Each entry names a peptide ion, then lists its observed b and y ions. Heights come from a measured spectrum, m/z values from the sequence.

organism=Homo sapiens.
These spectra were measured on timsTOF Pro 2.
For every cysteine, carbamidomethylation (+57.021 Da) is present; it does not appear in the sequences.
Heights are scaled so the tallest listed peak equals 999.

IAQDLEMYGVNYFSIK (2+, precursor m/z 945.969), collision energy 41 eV
260.197	888	y2
313.187	444	b3
347.229	791	y3
494.297	652	y4
541.298	860	b5
657.361	999	y5
670.341	846	b6
771.404	860	y6
801.381	777	b7
870.472	624	y7
927.493	749	y8
964.444	860	b8
1090.557	555	y9
1120.534	361	b10
1221.597	416	y10
1350.640	694	y11

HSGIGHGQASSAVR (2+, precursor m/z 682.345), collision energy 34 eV
452.225	909	b5
519.289	595	y5
589.284	112	b6
590.326	999	y6
718.384	651	y7
774.364	236	b8
775.406	517	y8
845.401	337	b9
912.465	786	y9
969.486	438	y10
1082.570	247	y11
1090.502	505	b12
1139.592	415	y12
1189.571	494	b13
1226.624	281	y13

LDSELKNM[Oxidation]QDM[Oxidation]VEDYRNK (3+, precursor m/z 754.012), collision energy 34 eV
261.156	999	y2
316.150	599	b3
445.193	617	b4
535.750	565	y8^2
558.277	539	b5
580.320	573	y4
595.772	817	b10^2
695.347	391	y5
787.832	660	y12^2
824.390	400	y6
851.880	903	y13^2
908.422	573	y14^2
923.458	565	y7
1016.459	252	y16^2
1070.494	165	y8
1073.973	625	y17^2